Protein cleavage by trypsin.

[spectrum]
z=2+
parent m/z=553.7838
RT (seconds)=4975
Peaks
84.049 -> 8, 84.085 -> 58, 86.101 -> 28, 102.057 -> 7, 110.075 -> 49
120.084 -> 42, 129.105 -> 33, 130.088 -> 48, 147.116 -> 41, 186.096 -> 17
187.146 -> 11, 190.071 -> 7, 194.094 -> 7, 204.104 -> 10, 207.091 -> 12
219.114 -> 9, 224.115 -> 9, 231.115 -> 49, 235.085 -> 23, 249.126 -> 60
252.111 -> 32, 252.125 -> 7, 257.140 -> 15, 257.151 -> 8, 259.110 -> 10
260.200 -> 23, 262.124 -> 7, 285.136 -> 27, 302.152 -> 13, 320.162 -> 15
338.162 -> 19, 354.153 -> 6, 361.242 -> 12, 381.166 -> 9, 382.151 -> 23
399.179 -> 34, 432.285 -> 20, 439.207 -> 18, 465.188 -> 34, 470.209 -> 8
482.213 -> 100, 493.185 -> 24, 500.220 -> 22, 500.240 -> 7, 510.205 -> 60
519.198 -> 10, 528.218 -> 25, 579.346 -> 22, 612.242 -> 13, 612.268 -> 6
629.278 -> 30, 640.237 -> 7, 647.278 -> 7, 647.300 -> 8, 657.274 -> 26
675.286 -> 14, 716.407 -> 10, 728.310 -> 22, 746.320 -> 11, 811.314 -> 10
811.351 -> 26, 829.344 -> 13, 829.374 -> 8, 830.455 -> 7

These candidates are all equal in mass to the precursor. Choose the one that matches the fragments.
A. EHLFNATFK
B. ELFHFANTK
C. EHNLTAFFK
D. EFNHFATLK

Candidate D, EFNHFATLK. A count of matched b and y ions gives 0 for A, 0 for B, 0 for C and 9 for D.

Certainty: high
Ion assignments: 249.126 is a2; 510.205 is b4-H2O; 130.088 is y1-NH3; 399.179 is int FNH; 657.274 is b5-H2O; 528.218 is b4; 260.200 is y2; 728.310 is b6-H2O; 500.220 is a4; 579.346 is y5; 432.285 is y4; 320.162 is int FAT; 675.286 is b5; 361.242 is y3; 746.320 is b6; 259.110 is b2-H2O; 716.407 is y6; 829.374 is b7-H2O; 470.209 is int NHFA; 830.455 is y7